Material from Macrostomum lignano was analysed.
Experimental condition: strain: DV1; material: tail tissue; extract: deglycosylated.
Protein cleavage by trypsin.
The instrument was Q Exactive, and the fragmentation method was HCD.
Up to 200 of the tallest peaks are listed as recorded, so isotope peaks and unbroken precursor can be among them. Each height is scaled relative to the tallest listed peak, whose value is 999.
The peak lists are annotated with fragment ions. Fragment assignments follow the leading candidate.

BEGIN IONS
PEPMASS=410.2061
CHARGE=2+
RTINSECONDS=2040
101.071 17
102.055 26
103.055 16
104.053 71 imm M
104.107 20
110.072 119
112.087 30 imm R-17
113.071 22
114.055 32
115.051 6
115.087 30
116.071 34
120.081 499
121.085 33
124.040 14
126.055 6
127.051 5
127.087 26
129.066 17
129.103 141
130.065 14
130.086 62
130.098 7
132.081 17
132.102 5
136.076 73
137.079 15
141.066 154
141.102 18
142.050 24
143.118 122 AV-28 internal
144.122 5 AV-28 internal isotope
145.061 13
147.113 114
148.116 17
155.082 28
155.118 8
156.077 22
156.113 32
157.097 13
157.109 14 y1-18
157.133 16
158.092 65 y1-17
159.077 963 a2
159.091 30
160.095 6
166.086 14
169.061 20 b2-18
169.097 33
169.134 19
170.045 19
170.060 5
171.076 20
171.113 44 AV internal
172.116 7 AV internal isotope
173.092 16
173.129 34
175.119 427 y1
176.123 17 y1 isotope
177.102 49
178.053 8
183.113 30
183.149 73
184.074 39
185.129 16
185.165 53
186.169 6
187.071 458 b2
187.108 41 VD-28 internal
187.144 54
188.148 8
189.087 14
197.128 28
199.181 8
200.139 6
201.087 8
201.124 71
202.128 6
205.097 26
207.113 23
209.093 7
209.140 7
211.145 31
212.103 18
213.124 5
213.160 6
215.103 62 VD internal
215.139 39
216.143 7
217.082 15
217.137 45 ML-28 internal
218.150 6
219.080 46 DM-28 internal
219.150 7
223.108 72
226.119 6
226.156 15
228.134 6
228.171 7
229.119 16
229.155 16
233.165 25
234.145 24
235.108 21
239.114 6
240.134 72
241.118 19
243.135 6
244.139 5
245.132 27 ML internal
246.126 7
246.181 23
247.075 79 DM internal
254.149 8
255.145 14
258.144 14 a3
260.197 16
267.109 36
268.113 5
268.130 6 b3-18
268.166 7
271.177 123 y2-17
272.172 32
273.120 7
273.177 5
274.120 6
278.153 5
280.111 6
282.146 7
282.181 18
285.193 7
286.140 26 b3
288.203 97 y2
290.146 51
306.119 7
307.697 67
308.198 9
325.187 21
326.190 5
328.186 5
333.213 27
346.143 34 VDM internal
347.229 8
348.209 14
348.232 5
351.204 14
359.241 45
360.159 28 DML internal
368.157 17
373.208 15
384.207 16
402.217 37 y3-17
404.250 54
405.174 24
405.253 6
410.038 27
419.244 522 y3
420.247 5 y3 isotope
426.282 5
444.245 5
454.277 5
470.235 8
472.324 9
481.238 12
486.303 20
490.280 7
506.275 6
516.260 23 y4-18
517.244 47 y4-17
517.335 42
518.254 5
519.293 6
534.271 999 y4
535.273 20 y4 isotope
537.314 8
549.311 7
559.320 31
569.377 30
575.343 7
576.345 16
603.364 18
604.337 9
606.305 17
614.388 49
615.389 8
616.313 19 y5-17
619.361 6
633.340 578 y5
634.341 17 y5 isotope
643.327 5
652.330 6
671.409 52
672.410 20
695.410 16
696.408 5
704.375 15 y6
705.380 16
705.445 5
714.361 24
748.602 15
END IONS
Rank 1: DAVDMLR 99%
Modified residues: none; Error: +2.4 ppm; Bonds covered: 6 of 6; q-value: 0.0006